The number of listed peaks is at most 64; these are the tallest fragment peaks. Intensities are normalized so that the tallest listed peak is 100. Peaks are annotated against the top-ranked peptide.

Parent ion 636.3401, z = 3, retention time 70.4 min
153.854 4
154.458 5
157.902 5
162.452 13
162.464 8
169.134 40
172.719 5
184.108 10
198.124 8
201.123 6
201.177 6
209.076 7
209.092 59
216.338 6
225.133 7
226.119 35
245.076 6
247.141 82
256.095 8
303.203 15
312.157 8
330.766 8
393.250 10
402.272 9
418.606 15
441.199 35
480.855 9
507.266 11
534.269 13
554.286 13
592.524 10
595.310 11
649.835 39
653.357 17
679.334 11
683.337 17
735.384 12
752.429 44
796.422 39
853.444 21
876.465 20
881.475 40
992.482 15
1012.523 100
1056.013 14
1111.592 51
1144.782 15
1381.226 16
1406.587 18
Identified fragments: 1012.52 y(10), 1111.59 y(11), 881.48 y(9), 796.42 b(7), 226.12 b(2)-NH3, 441.20 PVDE internal, 683.34 b(6), 303.20 y(3), 554.29 b(5), 402.27 y(4), 312.16 PVD internal, 225.13 b(2)-H2O
Peptide: NKPVDEIVMEGGHVVGVK
Probability correct: 0.90
Modifications: none | Precursor mass error: +0.1 ppm | Explained intensity: 38% | Cleavages seen: 7 of 17 | Peptide ends: one end was not made by the enzyme | Order taken from the database: N1-D5, E10-V14, G16-K18

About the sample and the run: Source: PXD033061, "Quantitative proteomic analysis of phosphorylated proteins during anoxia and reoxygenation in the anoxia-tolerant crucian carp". Species of origin: Carassius carassius. The sample: material: brain; extract: phosphopeptides (TiO2 enrichment). Protein cleavage by trypsin. The spectra were recorded on Q Exactive.